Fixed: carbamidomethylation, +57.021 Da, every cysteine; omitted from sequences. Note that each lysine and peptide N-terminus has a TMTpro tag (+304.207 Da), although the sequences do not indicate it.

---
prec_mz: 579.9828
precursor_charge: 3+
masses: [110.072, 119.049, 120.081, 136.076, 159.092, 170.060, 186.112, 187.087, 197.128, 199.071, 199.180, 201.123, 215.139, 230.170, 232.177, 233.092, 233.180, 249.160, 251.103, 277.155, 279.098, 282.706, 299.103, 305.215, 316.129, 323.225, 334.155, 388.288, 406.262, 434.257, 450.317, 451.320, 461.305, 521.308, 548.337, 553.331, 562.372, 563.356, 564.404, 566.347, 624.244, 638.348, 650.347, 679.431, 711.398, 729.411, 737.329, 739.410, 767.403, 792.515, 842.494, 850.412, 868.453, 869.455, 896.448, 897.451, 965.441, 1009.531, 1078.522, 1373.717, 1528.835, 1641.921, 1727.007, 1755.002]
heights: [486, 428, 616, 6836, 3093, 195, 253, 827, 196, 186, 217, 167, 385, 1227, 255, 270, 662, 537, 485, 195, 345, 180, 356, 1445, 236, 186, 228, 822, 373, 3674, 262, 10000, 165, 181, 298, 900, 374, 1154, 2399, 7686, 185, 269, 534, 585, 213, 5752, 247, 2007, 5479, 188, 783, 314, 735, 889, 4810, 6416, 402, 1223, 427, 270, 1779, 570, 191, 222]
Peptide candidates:
  EFWEIYDK	99%
Error: -0.3 ppm; Backbone bonds with an ion: 6 of 7; Protein: Annexin (ANXA6, A0A9F2NVL4); Position in protein: 435-442; Taxon: Python bivittatus; Residues the ladder does not order: F2-W3
Assigned peaks:
451.320 → y1+
566.347 → y2+
729.411 → y3+
842.494 → y4+
434.257 → b1+
767.403 → b3+
896.448 → b4+
1009.531 → b5+
548.337 → y2-H2O+
711.398 → y3-H2O+
406.262 → a1+
553.331 → a2+
739.410 → a3+
868.453 → a4+
249.160 → int IY-CO
251.103 → int YD-CO
277.155 → int IY
279.098 → int YD
316.129 → int WE
334.155 → int FW
120.081 → imm. F
136.076 → imm. Y
159.092 → imm. W
305.215 → cleaved tag

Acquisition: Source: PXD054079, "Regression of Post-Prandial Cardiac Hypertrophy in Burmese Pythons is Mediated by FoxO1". The biological source of the sample is Python bivittatus. Sample conditions: material: heart ventricle tissue; mixed: pooled feeding timepoints (TMT multiplex). The proteins underwent trypsin digestion. Measured on Q Exactive HF-X. Where isotope peaks gave a fragment's charge, it was converted to its singly charged m/z.